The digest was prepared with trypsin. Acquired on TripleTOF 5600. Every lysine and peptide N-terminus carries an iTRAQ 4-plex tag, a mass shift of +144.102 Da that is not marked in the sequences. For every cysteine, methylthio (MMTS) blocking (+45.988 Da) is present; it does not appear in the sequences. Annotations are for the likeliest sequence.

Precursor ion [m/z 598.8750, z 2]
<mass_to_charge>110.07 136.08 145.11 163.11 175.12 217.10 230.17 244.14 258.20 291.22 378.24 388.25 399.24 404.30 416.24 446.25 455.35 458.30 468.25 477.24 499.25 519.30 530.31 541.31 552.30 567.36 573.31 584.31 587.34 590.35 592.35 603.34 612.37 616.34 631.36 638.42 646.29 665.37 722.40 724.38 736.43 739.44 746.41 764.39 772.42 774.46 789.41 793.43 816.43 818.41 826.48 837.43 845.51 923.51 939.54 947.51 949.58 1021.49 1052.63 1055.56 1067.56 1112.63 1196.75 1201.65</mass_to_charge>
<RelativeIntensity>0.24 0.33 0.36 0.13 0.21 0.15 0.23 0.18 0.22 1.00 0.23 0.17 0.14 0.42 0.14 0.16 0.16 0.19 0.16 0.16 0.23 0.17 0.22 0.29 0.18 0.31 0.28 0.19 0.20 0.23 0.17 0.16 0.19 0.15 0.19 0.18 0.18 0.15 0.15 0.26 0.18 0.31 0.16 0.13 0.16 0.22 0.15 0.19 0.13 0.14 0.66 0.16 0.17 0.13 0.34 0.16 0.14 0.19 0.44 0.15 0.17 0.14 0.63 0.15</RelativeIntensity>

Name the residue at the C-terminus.
That is lysine (K).

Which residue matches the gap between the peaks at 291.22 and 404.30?
Spacing 113.08 -> leucine or isoleucine (L/I), residue mass 113.08.

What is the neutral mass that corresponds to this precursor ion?
1195.735 Da, i.e. (m/z − 1.00728) × 2.

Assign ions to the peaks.
291.22 -> y1 +K; 404.30 -> y2 +L; 567.36 -> y3 +Y; 739.44 -> y5 +TA; 826.48 -> y6 +S; 258.20 -> b1 +L; 1196.75 -> precursor; 136.08 -> imm Y; 145.11 -> intact tag

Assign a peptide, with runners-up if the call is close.
1. LLSTAYLK: high